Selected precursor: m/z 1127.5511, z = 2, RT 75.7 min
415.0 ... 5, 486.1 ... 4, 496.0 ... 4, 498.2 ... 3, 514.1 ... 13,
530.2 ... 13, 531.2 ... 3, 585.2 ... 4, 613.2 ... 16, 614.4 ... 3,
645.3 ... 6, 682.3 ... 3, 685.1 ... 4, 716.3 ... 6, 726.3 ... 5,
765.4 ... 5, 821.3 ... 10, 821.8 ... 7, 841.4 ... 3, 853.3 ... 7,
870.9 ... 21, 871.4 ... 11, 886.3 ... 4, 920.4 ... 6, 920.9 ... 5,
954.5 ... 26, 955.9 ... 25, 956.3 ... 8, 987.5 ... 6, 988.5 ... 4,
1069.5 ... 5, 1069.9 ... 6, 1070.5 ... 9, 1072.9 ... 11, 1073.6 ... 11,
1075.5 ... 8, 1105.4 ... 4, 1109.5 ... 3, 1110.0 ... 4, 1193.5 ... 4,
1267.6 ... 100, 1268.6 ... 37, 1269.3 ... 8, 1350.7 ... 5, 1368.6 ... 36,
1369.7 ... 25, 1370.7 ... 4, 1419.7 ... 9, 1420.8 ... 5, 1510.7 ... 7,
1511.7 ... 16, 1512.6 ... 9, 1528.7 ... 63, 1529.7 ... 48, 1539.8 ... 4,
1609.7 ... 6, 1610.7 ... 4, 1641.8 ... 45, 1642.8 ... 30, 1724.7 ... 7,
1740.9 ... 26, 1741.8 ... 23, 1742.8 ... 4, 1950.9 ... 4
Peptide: DIDAVVIC[Carbamidomethyl]TPTDTHADLIER - confident, 99%
Monoisotopic mass: 2253.0947 Da
Precursor mass error: -3.1 ppm
Cleavages seen: 15 of 19
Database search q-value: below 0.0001
Measured neutral mass: 2253.088 Da
Residues whose order the peaks leave open: I2-D3, P10-T11, E19-R20
Interpreted peaks: 415.0 -> b4+; 514.1 -> b5+; 530.2 -> y4+; 531.2 -> y4+ iso1; 613.2 -> b6+; 645.3 -> y5+; 716.3 -> y6+; 726.3 -> b7+; 821.3 -> y14++; 853.3 -> y7+; 870.9 -> y15++; 886.3 -> b8+; 920.4 -> y16++; 954.5 -> y8+; 955.9 -> y17++; 987.5 -> b9+; 988.5 -> b9+ iso1; 1069.5 -> y9+; 1070.5 -> y19++; 1267.6 -> y11+; 1268.6 -> y11+ iso1; 1350.7 -> y12-H2O+; 1368.6 -> y12+; 1369.7 -> y12+ iso1; 1511.7 -> y13-NH3+; 1512.6 -> y13-NH3+ iso1; 1528.7 -> y13+; 1529.7 -> y13+ iso1; 1609.7 -> b15+; 1610.7 -> b15+ iso1; 1641.8 -> y14+; 1642.8 -> y14+ iso1; 1724.7 -> b16+; 1740.9 -> y15+; 1741.8 -> y15+ iso1; 1950.9 -> b18+

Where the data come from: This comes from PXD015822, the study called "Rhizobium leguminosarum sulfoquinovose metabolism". The analysed material came from Rhizobium cf. leguminosarum. Sample conditions: material: whole cell lysate; treatment: sulfoquinovose. Digest: trypsin. Fragmentation by CID; spectra measured on LTQ Orbitrap Elite. The fragment scans are low resolution (about ±0.5 m/z).